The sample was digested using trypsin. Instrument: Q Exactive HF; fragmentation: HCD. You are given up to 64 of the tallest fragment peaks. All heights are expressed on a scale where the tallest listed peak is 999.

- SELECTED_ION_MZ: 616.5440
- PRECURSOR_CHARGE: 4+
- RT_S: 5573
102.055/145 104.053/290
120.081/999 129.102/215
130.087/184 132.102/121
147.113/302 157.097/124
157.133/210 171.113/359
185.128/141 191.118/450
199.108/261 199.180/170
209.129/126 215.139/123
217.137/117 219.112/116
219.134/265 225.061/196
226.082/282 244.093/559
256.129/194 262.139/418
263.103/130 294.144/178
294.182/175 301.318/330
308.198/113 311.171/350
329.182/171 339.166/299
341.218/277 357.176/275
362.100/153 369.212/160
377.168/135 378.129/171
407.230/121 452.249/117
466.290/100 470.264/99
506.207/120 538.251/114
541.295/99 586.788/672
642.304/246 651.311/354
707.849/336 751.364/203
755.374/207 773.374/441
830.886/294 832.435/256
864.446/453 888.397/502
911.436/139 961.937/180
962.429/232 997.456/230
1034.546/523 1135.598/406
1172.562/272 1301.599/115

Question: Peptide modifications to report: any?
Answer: None.

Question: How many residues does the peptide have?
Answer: 20 residues.

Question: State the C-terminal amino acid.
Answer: Residue: lysine (K).

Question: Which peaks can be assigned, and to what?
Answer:
  120.08 immonium F
  586.79 y9++
  244.09 b2
  888.40 y14++
  191.12 internal AF-CO
  773.37 y12++
  262.14 y2
  651.31 y10++
  707.85 y11++
  147.11 y1
  339.17 b3-H2O
  830.89 y13++
  104.05 immonium M
  226.08 b2-H2O
  341.22 internal NII
  357.18 b3
  1172.56 y9
  642.30 y10-H2O++
  997.46 y16++
  129.10 y1-H2O
  157.13 internal IA-CO
  130.09 y1-NH3
  961.94 y15++
  329.18 a3
  378.13 internal FDD
  362.10 internal DDM
  102.06 a1
  185.13 internal IA
  377.17 y3
  263.10 internal FD
  506.21 y4
  452.25 b4-H2O
  219.11 internal AF
  1301.60 y10
  470.26 b4
  541.30 b5

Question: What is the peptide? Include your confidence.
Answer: ENIIAFDDMIEPYRLHEDDK (0.99)

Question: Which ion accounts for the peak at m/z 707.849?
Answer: m/z 707.849 is due to y11++, that is, the last 11 residues (IEPYRLHEDDK), charge 2+.

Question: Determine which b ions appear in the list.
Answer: b2, b3, b4 and b5.

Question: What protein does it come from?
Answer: Solute carrier family 12 member 2 (Slc12a2, P55012), residues 1092 to 1111.

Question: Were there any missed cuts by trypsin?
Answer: missed=1; after R14.